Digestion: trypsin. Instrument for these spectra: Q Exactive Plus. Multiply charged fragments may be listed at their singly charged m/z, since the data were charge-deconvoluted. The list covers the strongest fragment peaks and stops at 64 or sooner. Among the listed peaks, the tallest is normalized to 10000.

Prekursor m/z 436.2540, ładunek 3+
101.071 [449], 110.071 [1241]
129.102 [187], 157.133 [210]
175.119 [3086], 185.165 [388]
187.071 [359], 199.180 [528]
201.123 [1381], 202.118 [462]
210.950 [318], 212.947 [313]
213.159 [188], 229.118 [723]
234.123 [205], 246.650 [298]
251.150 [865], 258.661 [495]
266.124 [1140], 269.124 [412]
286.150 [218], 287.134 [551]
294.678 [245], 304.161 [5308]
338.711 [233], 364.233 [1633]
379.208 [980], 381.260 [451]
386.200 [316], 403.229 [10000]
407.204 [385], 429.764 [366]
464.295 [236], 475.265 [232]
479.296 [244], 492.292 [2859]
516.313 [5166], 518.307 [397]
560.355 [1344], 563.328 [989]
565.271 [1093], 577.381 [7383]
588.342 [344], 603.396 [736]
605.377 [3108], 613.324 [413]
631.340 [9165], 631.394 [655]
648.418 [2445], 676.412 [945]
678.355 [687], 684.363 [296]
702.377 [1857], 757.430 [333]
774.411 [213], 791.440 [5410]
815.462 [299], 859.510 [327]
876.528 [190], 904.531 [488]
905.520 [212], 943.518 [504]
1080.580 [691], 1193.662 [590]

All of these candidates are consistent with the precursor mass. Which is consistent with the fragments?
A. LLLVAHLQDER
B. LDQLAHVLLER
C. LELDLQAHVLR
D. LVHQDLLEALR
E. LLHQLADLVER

Option: E; peptide: LLHQLADLVER. Matched b and y ions: 4 for A, 5 for B, 2 for C, 3 for D and 20 for E.

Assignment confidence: 0.99
Ions assigned:
m/z 403.229: y3
m/z 631.340: y5
m/z 577.381: a5
m/z 791.440: b7
m/z 304.161: y2
m/z 516.313: y4
m/z 605.377: b5
m/z 175.119: y1
m/z 492.292: b4
m/z 648.418: a6
m/z 702.377: y6
m/z 364.233: b3
m/z 201.123: int DL-CO
m/z 110.071: immonium H
m/z 266.124: int HQ
m/z 379.208: int LHQ
m/z 676.412: b6
m/z 251.150: int LH
m/z 229.118: int DL
m/z 1080.580: y9
m/z 1193.662: y10
m/z 287.134: y2-NH3
m/z 199.180: a2
m/z 943.518: y8
m/z 258.661: y4++
m/z 904.531: b8
m/z 202.118: y3++
m/z 101.071: immonium Q
m/z 613.324: y5-H2O
m/z 185.165: int LV-CO
m/z 187.071: int AD
m/z 386.200: y3-NH3
m/z 815.462: y7
m/z 246.650: b4++
m/z 684.363: y6-H2O
m/z 294.678: b5-NH3++
m/z 464.295: a4
m/z 338.711: b6++
m/z 475.265: b4-NH3
m/z 286.150: y2-H2O
m/z 774.411: b7-NH3
m/z 876.528: a8
m/z 213.159: int LV